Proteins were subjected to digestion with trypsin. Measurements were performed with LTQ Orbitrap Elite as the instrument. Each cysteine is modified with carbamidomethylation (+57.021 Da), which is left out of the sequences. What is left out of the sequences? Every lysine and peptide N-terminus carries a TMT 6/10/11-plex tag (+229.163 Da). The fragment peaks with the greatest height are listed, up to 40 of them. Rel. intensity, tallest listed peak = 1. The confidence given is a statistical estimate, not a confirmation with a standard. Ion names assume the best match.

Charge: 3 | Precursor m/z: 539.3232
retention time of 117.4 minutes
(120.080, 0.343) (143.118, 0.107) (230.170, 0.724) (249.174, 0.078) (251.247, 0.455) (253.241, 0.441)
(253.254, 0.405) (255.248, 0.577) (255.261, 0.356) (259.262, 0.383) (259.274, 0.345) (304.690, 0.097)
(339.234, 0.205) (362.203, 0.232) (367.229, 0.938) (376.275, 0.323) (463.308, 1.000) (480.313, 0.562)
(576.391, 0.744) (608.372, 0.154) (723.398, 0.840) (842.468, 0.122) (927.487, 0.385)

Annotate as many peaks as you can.
376.275 y1 | 463.308 y2 | 576.391 y3 | 367.229 b1 | 480.313 b2 | 608.372 b3 | 304.690 b3^2 | 723.398 b4 | 362.203 b4^2 | 927.487 b6 | 339.234 a1 | 120.080 Imm-F | 230.170 whole tag

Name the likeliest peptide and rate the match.
1. HLQDFGILSK (99%)

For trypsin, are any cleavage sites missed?
No site was missed.